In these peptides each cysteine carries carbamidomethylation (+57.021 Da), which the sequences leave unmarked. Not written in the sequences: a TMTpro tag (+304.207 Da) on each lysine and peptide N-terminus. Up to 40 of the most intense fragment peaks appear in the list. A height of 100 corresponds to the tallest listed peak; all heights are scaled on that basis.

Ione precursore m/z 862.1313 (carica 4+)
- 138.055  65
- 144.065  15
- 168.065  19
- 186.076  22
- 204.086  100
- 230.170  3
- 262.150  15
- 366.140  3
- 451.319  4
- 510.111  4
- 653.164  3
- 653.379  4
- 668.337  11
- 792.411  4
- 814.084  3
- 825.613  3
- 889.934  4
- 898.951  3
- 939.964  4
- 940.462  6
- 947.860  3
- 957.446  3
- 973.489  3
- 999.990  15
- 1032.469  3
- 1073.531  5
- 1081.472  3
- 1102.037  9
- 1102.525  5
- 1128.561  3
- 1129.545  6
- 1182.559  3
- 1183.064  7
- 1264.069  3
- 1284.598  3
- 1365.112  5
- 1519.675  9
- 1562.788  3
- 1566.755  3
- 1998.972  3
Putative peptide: FENQTGFPPPDSR carrying about 1648 Da of N-glycan of unsettled composition, taking the precursor as the M+2 isotope peak 0.90
Neutral mass: 3444.496 Da
Ions assigned: oxonium HexNAc fragment 138.055; oxonium HexNAc fragment 144.065; oxonium HexNAc-2H2O 168.065; oxonium HexNAc-H2O 186.076; oxonium HexNAc 204.086; y2 262.150; oxonium HexHexNAc 366.140; y6 668.337; y9 973.489; Y1^2 999.990; b7 1128.561; Y3^2 1182.559; Y3^2 isotope 1183.064; Y1 1998.972

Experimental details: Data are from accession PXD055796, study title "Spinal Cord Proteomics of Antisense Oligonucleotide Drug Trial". The material is from Homo sapiens. Proteins were subjected to digestion with trypsin. How were the spectra acquired? On Orbitrap Astral, using HCD.